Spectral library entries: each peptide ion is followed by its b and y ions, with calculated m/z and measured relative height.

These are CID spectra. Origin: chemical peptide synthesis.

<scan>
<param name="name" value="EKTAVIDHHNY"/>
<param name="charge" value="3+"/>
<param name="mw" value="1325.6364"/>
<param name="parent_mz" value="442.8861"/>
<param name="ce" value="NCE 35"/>
<peaks>
<Peak mz="129.576" i="5" assignment="b2^2"/>
<Peak mz="182.081" i="17" assignment="y1"/>
<Peak mz="215.618" i="2" assignment="b4^2"/>
<Peak mz="258.145" i="3" assignment="b2"/>
<Peak mz="285.625" i="45" assignment="y4^2"/>
<Peak mz="296.124" i="24" assignment="y2"/>
<Peak mz="343.138" i="14" assignment="y5^2"/>
<Peak mz="399.680" i="58" assignment="y6^2"/>
<Peak mz="433.183" i="6" assignment="y3"/>
<Peak mz="449.214" i="14" assignment="y7^2"/>
<Peak mz="484.733" i="21" assignment="y8^2"/>
<Peak mz="529.298" i="3" assignment="b5"/>
<Peak mz="535.257" i="94" assignment="y9^2"/>
<Peak mz="570.242" i="15" assignment="y4"/>
<Peak mz="573.289" i="100" assignment="b10^2"/>
<Peak mz="599.304" i="2" assignment="y10^2"/>
<Peak mz="685.269" i="35" assignment="y5"/>
<Peak mz="757.409" i="5" assignment="b7"/>
<Peak mz="798.353" i="9" assignment="y6"/>
</peaks>
</scan>

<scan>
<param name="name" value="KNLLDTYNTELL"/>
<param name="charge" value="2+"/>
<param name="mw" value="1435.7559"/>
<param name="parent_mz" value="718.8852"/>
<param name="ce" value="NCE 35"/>
<peaks>
<Peak mz="245.186" i="12" assignment="y2"/>
<Peak mz="356.229" i="4" assignment="b3"/>
<Peak mz="374.229" i="1" assignment="y3"/>
<Peak mz="469.313" i="15" assignment="b4"/>
<Peak mz="475.276" i="3" assignment="y4"/>
<Peak mz="532.275" i="3" assignment="b9^2"/>
<Peak mz="584.340" i="20" assignment="b5"/>
<Peak mz="589.319" i="7" assignment="y5"/>
<Peak mz="596.796" i="37" assignment="b10^2"/>
<Peak mz="653.338" i="100" assignment="b11^2"/>
<Peak mz="685.388" i="8" assignment="b6"/>
<Peak mz="752.383" i="6" assignment="y6"/>
<Peak mz="848.451" i="15" assignment="b7"/>
<Peak mz="853.430" i="13" assignment="y7"/>
<Peak mz="962.494" i="10" assignment="b8"/>
<Peak mz="968.457" i="10" assignment="y8"/>
<Peak mz="1063.542" i="10" assignment="b9"/>
<Peak mz="1081.541" i="3" assignment="y9"/>
<Peak mz="1192.584" i="58" assignment="b10"/>
<Peak mz="1194.625" i="2" assignment="y10"/>
<Peak mz="1305.668" i="5" assignment="b11"/>
</peaks>
</scan>

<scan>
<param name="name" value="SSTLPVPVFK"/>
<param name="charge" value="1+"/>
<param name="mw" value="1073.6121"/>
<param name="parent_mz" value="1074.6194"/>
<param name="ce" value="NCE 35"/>
<peaks>
<Peak mz="393.250" i="6" assignment="y3"/>
<Peak mz="490.302" i="100" assignment="y4"/>
<Peak mz="585.324" i="4" assignment="b6"/>
<Peak mz="589.371" i="2" assignment="y5"/>
<Peak mz="686.424" i="63" assignment="y6"/>
<Peak mz="781.445" i="4" assignment="b8"/>
<Peak mz="799.508" i="6" assignment="y7"/>
<Peak mz="900.555" i="6" assignment="y8"/>
<Peak mz="928.514" i="3" assignment="b9"/>
</peaks>
</scan>

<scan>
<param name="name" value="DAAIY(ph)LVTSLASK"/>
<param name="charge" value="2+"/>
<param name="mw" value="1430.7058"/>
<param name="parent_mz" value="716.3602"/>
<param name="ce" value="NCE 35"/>
<peaks>
<Peak mz="234.145" i="16" assignment="y2"/>
<Peak mz="258.108" i="21" assignment="b3"/>
<Peak mz="305.182" i="15" assignment="y3"/>
<Peak mz="371.193" i="15" assignment="b4"/>
<Peak mz="409.753" i="2" assignment="y8^2"/>
<Peak mz="418.266" i="21" assignment="y4"/>
<Peak mz="505.298" i="53" assignment="y5"/>
<Peak mz="531.268" i="3" assignment="y9^2"/>
<Peak mz="587.810" i="92" assignment="y10^2"/>
<Peak mz="606.346" i="69" assignment="y6"/>
<Peak mz="614.222" i="22" assignment="b5"/>
<Peak mz="623.328" i="93" assignment="y11^2"/>
<Peak mz="705.414" i="26" assignment="y7"/>
<Peak mz="727.306" i="20" assignment="b6"/>
<Peak mz="818.498" i="28" assignment="y8"/>
<Peak mz="826.375" i="45" assignment="b7"/>
<Peak mz="927.422" i="46" assignment="b8"/>
<Peak mz="1014.454" i="4" assignment="b9"/>
<Peak mz="1061.528" i="100" assignment="y9"/>
<Peak mz="1127.538" i="7" assignment="b10"/>
<Peak mz="1174.612" i="23" assignment="y10"/>
<Peak mz="1198.576" i="46" assignment="b11"/>
<Peak mz="1245.649" i="4" assignment="y11"/>
<Peak mz="1285.608" i="16" assignment="b12"/>
</peaks>
</scan>

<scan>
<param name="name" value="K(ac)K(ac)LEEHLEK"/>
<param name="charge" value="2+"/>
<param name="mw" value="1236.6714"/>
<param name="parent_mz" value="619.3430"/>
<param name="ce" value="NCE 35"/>
<peaks>
<Peak mz="276.155" i="8" assignment="y2"/>
<Peak mz="341.218" i="31" assignment="b2"/>
<Peak mz="389.239" i="12" assignment="y3"/>
<Peak mz="425.227" i="10" assignment="b6^2"/>
<Peak mz="454.302" i="23" assignment="b3"/>
<Peak mz="481.769" i="6" assignment="b7^2"/>
<Peak mz="526.298" i="21" assignment="y4"/>
<Peak mz="534.290" i="4" assignment="y8^2"/>
<Peak mz="546.290" i="24" assignment="b8^2"/>
<Peak mz="583.345" i="13" assignment="b4"/>
<Peak mz="655.341" i="19" assignment="y5"/>
<Peak mz="712.388" i="8" assignment="b5"/>
<Peak mz="784.384" i="37" assignment="y6"/>
<Peak mz="849.446" i="18" assignment="b6"/>
<Peak mz="897.468" i="100" assignment="y7"/>
<Peak mz="962.531" i="31" assignment="b7"/>
<Peak mz="1067.573" i="9" assignment="y8"/>
<Peak mz="1091.573" i="33" assignment="b8"/>
</peaks>
</scan>

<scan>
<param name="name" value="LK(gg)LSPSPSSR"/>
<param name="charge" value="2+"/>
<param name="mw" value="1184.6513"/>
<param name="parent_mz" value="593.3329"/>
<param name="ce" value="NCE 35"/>
<peaks>
<Peak mz="262.151" i="1" assignment="y2"/>
<Peak mz="349.183" i="1" assignment="y3"/>
<Peak mz="356.229" i="25" assignment="b2"/>
<Peak mz="446.236" i="9" assignment="y4"/>
<Peak mz="469.313" i="32" assignment="b3"/>
<Peak mz="533.268" i="3" assignment="y5"/>
<Peak mz="536.791" i="27" assignment="y9^2"/>
<Peak mz="556.345" i="24" assignment="b4"/>
<Peak mz="630.321" i="49" assignment="y6"/>
<Peak mz="717.353" i="72" assignment="y7"/>
<Peak mz="740.430" i="5" assignment="b6"/>
<Peak mz="830.437" i="100" assignment="y8"/>
<Peak mz="924.515" i="2" assignment="b8"/>
</peaks>
</scan>

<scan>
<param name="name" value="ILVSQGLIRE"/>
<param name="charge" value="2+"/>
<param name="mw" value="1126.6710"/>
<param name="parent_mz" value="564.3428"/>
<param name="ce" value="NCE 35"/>
<peaks>
<Peak mz="227.175" i="35" assignment="b2"/>
<Peak mz="304.162" i="41" assignment="y2"/>
<Peak mz="326.244" i="16" assignment="b3"/>
<Peak mz="358.208" i="3" assignment="y6^2"/>
<Peak mz="401.725" i="3" assignment="y7^2"/>
<Peak mz="413.276" i="8" assignment="b4"/>
<Peak mz="417.246" i="22" assignment="y3"/>
<Peak mz="451.259" i="28" assignment="y8^2"/>
<Peak mz="490.816" i="100" assignment="b9^2"/>
<Peak mz="507.801" i="11" assignment="y9^2"/>
<Peak mz="530.330" i="11" assignment="y4"/>
<Peak mz="541.334" i="40" assignment="b5"/>
<Peak mz="587.351" i="38" assignment="y5"/>
<Peak mz="598.356" i="3" assignment="b6"/>
<Peak mz="711.440" i="11" assignment="b7"/>
<Peak mz="715.410" i="18" assignment="y6"/>
<Peak mz="802.442" i="56" assignment="y7"/>
<Peak mz="824.524" i="20" assignment="b8"/>
<Peak mz="901.510" i="62" assignment="y8"/>
<Peak mz="980.625" i="12" assignment="b9"/>
<Peak mz="1014.594" i="3" assignment="y9"/>
</peaks>
</scan>